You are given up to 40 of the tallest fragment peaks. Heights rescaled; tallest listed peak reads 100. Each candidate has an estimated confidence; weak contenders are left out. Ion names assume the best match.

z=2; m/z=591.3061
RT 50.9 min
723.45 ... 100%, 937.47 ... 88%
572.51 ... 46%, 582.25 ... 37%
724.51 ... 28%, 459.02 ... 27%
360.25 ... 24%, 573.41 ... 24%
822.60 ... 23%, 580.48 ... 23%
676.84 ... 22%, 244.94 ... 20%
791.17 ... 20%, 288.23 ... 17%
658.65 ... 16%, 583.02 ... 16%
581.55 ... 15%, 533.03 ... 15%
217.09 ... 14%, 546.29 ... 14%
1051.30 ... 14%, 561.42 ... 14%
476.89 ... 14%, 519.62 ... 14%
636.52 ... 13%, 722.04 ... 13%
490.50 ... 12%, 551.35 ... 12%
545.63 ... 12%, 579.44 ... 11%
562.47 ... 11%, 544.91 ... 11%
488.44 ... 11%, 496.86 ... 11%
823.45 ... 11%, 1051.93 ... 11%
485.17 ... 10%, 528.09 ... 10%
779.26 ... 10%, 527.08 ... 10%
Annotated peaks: 217.09 is a2; 244.94 is b2; 288.23 is y2; 360.25 is b3; 459.02 is b4; 546.29 is b5; 582.25 is parent-H2O(2+); 636.52 is y5; 723.45 is y6; 724.51 is y6+i; 822.60 is y7; 937.47 is y8
Plausible peptides:
* MIDVSYNAIR (confident, 99%)
Formula: C51H84N14O16S | Calculated monoisotopic mass: 1180.5910 Da | Explained intensity: 49% | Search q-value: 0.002 | Protein: Protein transport protein Sec24C (SEC24C, P53992)

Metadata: The biological material was derived from Homo sapiens. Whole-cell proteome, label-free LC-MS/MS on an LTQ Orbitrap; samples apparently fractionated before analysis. The sample: strain: RERF-LC-KJ; material: cells; health: lung adenocarcinoma. enzyme=trypsin. The instrument was LTQ Orbitrap, and the fragmentation method was CID. Fragments were measured at unit resolution, so match them within 0.5 m/z.